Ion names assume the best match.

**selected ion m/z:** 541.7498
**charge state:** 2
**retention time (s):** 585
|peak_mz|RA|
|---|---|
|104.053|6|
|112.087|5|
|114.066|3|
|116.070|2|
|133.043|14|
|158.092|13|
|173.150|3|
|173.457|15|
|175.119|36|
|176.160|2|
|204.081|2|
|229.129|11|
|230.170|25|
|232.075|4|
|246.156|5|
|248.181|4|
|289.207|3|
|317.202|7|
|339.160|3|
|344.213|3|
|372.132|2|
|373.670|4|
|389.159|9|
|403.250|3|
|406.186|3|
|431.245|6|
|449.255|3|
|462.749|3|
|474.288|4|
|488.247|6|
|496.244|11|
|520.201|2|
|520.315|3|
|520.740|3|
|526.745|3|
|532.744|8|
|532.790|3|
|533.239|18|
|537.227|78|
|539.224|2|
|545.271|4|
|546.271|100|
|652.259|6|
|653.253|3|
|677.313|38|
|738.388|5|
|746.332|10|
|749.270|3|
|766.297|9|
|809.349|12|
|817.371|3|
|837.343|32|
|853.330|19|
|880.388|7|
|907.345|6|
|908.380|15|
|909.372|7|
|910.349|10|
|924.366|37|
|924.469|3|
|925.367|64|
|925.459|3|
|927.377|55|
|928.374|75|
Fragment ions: 175.12 = y1 +R, 246.16 = y2 +A, 406.19 = y3 +C(+57.02), 537.23 = y4 +M, 652.26 = y5 +D, 766.30 = y6 +N, 317.20 = b1 +(+229.16)-S, 431.25 = b2 +N, 546.27 = b3 +D, 677.31 = b4 +M, 837.34 = b5 +C(+57.02), 908.38 = b6 +A, 158.09 = y1-NH3, 229.13 = y2-NH3, 389.16 = y3-NH3, 520.20 = y4-NH3, 749.27 = y6-NH3, 289.21 = a1, 403.25 = a2, 809.35 = a5, 880.39 = a6, 532.74 = prec-H2O++, 533.24 = prec-NH3++, 204.08 = C(+57.02)A-CO internal, 232.08 = C(+57.02)A internal, 104.05 = immonium M, 112.09 = immonium R-NH3, 133.04 = immonium C(cam), 230.17 = tag ion
Putative peptide: (+229.16)-SNDMC(+57.02)AR (0.99)
PTMs: a TMT 6/10/11-plex tag on the N-terminus and carbamidomethylation on C5
Calculated monoisotopic mass: 1081.4848 Da
Error: +0.3 ppm
Intensity explained: 55%
Bond coverage: 6 of 6
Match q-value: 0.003
From protein: Kallikrein-2 (KLK2, P20151)
Residues: 180-186
Precursor neutral mass: 1081.485 Da

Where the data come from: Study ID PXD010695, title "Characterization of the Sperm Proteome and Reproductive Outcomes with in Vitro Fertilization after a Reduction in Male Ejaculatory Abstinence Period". Organism(s): Homo sapiens. Experimental condition: material: sperm from semen; clinical group: normal. Digestion was done with trypsin. Instrument: Orbitrap Fusion (fragmentation by HCD).